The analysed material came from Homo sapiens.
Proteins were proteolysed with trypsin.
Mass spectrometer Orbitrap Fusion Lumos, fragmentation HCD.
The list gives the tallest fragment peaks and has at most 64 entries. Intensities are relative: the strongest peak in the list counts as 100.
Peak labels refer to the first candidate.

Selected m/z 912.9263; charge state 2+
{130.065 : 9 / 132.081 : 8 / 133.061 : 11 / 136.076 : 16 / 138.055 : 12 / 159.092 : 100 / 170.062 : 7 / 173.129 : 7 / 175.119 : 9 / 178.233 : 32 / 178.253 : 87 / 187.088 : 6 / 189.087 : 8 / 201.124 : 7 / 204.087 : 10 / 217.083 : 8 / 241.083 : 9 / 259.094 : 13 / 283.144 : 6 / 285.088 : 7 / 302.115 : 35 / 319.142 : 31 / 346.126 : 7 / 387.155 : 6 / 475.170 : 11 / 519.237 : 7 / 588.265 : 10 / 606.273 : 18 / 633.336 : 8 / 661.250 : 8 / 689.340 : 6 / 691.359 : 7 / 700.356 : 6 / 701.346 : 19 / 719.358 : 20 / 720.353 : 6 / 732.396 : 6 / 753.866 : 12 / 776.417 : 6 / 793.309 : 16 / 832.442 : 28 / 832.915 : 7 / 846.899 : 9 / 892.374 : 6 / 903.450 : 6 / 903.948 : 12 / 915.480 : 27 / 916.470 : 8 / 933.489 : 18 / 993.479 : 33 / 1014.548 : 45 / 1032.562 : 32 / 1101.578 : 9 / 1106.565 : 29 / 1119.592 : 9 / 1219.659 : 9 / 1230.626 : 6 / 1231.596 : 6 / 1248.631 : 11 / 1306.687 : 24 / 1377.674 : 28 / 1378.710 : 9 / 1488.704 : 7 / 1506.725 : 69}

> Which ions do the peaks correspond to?
m/z 133.06: y1
m/z 136.08: imm. Y
m/z 159.09: imm. W
m/z 173.13: int(SI-CO)
m/z 189.09: int(SE-CO)
m/z 201.12: int(SI)
m/z 217.08: int(SE)
m/z 241.08: int(EE-H2O)
m/z 259.09: int(EE)
m/z 283.14: a2
m/z 302.12: y2-NH3
m/z 319.14: y2
m/z 346.13: int(SEE)
m/z 475.17: int(SEEE)
m/z 519.24: b4
m/z 588.27: b5-H2O
m/z 606.27: b5
m/z 689.34: b12^2
m/z 691.36: a6
m/z 701.35: b6-H2O
m/z 719.36: b6
m/z 753.87: b13^2
m/z 793.31: y6
m/z 832.44: b7
m/z 846.90: b14^2
m/z 892.37: y7
m/z 915.48: b8-H2O
m/z 933.49: b8
m/z 1014.55: b9-H2O
m/z 1032.56: b9
m/z 1101.58: b10-H2O
m/z 1119.59: b10
m/z 1230.63: b11-H2O
m/z 1248.63: b11
m/z 1377.67: b12
m/z 1488.70: b13-H2O
m/z 1506.73: b13

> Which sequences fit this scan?
#1 YFAHSILTVSEEEWN (99%)